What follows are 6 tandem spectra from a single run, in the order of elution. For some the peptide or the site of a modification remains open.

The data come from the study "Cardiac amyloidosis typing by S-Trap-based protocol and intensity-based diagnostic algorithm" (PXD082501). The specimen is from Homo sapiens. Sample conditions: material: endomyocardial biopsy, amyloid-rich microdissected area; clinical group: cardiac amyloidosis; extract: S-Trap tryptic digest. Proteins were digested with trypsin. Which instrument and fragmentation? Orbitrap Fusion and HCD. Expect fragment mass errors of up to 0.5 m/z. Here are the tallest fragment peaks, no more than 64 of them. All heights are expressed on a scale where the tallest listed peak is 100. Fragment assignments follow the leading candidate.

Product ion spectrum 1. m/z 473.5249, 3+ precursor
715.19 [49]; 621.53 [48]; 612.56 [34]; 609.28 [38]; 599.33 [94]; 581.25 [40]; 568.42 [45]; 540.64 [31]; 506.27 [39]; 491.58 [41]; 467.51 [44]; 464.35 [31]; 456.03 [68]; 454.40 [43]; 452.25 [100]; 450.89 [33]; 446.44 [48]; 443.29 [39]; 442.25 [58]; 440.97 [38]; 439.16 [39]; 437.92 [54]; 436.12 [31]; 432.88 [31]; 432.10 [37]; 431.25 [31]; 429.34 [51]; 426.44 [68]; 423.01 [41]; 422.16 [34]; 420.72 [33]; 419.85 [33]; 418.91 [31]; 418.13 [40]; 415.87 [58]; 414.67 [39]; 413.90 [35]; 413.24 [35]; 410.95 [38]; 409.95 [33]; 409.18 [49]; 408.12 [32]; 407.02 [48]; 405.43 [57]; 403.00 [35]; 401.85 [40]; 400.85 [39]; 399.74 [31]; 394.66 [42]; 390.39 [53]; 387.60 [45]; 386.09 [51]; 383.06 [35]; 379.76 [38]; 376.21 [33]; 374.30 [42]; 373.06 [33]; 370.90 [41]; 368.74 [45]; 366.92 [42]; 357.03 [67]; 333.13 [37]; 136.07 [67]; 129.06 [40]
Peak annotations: none
Candidate: no peptide assigned

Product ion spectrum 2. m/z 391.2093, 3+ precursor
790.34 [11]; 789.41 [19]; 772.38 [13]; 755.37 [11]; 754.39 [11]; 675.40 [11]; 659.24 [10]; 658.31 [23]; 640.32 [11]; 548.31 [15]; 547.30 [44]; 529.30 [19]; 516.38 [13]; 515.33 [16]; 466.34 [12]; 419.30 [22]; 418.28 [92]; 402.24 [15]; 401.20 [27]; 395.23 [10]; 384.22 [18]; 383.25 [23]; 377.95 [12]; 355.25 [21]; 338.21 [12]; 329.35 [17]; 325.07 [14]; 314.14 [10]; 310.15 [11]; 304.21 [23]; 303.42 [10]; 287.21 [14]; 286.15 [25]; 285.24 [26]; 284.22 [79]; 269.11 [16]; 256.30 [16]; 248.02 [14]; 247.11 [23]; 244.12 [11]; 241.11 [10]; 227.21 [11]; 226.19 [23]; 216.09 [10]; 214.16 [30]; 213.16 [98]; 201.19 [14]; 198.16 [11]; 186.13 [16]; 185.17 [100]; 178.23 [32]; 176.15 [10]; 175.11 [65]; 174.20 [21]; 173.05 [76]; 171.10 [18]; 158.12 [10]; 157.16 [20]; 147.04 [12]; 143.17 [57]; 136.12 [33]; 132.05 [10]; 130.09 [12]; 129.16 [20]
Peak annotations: 175.11 (y1); 304.21 (y2); 418.28 (y3); 547.30 (y4); 675.40 (y5); 338.21 (y5++); 789.41 (y6); 395.23 (y6++); 213.16 (b2); 284.22 (b3); 383.25 (b4); 754.39 (b7); 377.95 (b7++); 157.16 (y1-H2O); 401.20 (y3-NH3); 529.30 (y4-H2O); 185.17 (a2); 355.25 (a4); 419.30 (y3 13C); 548.31 (y4 13C); 790.34 (y6 13C)
Candidate: VLAVNQENER
Confidence: secure
Theoretical neutral mass: 1170.5993 Da
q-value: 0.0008
Order taken from the database: V1-L2

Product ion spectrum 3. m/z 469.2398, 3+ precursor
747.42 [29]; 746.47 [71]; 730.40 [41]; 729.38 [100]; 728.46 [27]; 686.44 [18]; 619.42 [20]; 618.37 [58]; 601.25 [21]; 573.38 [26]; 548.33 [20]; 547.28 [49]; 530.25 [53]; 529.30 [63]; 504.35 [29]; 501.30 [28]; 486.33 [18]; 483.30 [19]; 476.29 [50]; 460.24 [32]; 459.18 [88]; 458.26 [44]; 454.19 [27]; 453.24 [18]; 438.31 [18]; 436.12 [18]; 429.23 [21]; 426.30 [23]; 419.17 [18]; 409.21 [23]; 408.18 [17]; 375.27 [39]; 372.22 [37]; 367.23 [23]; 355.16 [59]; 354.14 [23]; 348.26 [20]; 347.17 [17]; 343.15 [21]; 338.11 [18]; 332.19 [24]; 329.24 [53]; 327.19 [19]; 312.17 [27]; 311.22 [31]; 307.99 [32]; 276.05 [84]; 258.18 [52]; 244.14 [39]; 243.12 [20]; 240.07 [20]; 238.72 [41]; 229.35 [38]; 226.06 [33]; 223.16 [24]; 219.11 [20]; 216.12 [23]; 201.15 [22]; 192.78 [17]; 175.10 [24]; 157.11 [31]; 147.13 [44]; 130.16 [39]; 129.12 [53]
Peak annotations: 147.13 (y1); 276.05 (y2); 375.27 (y3); 504.35 (y4); 618.37 (y5); 746.47 (y6); 216.12 (b2); 329.24 (b3); 476.29 (b4); 547.28 (b5); 129.12 (y1-H2O); 486.33 (y4-H2O); 311.22 (b3-H2O); 458.26 (b4-H2O); 529.30 (b5-H2O); 548.33 (b5 13C); 619.42 (y5 13C); 747.42 (y6 13C)
Candidate: QSIM[Oxidation]AIQNEVEK
Confidence: secure
Theoretical neutral mass: 1404.6919 Da
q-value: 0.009
Order taken from the database: Q1-S2

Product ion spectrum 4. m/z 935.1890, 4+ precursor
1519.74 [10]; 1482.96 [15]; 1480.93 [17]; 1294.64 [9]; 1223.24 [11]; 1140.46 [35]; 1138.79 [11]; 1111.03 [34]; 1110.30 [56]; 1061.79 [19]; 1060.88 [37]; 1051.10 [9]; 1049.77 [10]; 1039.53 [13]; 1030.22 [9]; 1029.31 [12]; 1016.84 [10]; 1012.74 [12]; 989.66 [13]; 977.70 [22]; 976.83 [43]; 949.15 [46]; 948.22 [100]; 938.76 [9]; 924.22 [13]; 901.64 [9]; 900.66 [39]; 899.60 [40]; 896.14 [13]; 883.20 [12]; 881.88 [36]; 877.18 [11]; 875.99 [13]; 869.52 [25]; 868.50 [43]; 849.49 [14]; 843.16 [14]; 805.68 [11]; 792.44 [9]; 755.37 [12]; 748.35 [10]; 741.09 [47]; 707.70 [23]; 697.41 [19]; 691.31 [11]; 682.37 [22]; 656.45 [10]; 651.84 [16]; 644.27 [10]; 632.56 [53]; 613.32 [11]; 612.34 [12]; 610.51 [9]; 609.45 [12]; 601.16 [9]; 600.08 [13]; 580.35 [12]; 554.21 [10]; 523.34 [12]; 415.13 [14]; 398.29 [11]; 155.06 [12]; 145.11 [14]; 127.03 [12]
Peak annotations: none
Candidate: no peptide assigned

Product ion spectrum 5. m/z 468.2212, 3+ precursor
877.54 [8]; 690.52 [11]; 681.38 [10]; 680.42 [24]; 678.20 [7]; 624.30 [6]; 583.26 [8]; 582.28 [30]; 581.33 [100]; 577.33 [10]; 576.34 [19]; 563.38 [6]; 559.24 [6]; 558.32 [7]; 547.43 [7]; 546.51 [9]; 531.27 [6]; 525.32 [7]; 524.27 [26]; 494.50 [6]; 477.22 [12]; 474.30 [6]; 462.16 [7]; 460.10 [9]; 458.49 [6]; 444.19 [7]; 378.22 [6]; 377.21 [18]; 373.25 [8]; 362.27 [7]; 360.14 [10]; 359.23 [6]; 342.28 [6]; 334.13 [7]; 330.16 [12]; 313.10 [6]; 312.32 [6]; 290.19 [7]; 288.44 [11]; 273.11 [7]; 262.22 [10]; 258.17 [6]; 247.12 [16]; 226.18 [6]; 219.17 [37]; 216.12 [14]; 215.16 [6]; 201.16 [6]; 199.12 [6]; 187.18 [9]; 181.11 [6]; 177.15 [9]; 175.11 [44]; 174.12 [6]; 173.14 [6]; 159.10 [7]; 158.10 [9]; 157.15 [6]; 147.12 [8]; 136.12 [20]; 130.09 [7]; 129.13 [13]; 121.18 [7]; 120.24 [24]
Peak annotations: 175.11 (y1); 290.19 (y2); 377.21 (y3); 524.27 (y4); 581.33 (y5); 680.42 (y6); 247.12 (b2); 334.13 (b3); 576.34 (b5); 362.27 (b6++); 157.15 (y1-H2O); 158.10 (y1-NH3); 273.11 (y2-NH3); 359.23 (y3-H2O); 360.14 (y3-NH3); 563.38 (y5-H2O); 558.32 (b5-H2O); 219.17 (a2); 120.24 (Imm-F); 378.22 (y3 13C); 525.32 (y4 13C); 582.28 (y5 13C); 681.38 (y6 13C)
Candidate: VFSQNM[Oxidation]VGFSDR
Confidence: secure
Theoretical neutral mass: 1401.6347 Da
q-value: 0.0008
Order taken from the database: V1-F2, Q4-N5

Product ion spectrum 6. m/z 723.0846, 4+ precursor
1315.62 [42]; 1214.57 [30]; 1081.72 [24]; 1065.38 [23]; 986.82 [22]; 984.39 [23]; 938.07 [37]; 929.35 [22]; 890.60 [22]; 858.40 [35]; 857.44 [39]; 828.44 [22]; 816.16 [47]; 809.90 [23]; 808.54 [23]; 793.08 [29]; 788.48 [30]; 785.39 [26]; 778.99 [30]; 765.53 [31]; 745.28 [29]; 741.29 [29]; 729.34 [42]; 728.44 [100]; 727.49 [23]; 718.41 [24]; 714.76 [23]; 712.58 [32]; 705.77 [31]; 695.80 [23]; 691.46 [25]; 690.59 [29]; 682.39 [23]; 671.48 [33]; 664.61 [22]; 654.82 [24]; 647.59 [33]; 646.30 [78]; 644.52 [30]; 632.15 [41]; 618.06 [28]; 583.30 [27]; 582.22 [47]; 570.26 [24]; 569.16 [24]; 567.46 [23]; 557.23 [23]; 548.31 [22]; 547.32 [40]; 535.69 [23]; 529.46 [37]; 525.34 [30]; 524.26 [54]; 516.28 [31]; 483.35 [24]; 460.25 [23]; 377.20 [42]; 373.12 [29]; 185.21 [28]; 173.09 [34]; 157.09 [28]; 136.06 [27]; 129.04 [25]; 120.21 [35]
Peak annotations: 377.20 (y3); 524.26 (y4); 671.48 (y5); 728.44 (y6); 857.44 (y7); 1214.57 (y11); 1315.62 (y12); 547.32 (b6); 646.30 (b7); 695.80 (b14++); 1081.72 (b22++); 157.09 (y1-H2O); 984.39 (b11-H2O); 778.99 (b16-H2O++); 120.21 (Imm-F); 729.34 (y6 13C)
Candidate: M[Oxidation]GPSSAVPGDSM[Oxidation]QLAITGGNEEGFFTTR
Confidence: probable
Theoretical neutral mass: 2888.2957 Da
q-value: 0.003
Order taken from the database: M1-A6, P8-L14, A15-I16, G18-E21, T26-R28